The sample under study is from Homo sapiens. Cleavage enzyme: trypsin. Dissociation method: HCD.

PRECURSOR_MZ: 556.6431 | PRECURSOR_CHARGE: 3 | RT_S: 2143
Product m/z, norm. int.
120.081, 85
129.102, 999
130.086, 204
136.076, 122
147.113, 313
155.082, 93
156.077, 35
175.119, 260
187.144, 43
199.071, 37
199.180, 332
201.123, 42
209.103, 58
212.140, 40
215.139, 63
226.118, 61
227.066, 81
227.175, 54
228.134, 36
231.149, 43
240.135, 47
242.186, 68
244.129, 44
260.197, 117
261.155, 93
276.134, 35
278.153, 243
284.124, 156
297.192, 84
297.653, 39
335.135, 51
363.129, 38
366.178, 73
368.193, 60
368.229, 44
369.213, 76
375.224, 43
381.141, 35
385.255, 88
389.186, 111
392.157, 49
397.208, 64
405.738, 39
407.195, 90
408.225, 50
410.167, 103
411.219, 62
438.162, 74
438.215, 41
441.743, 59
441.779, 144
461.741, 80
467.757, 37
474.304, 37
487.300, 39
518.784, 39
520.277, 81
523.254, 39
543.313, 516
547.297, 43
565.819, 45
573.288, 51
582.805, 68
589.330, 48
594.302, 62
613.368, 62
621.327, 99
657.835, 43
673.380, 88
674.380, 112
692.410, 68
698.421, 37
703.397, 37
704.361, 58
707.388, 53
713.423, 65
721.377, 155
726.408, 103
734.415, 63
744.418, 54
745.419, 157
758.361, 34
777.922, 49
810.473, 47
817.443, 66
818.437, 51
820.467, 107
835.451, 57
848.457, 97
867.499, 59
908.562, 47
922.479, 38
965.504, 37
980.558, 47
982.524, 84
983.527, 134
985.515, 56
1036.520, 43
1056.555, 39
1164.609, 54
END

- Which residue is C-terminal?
  K, that is, lysine.

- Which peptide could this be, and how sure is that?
  LLKEQAHNLTIEMK
Assignment confidence: firm

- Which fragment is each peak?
    129.102 y1-H2O
  130.086 y1-NH3
  147.113 y1
  199.180 a2
  227.175 b2
  278.153 y2
  389.186 y3-H2O
  407.195 y3
  467.757 b8^2
  520.277 y4
  565.819 b10-H2O^2
  621.327 y5
  721.377 y12^2
  734.415 y6
  777.922 y13^2
  820.467 b7
  848.457 y7
  985.515 y8
  1056.555 y9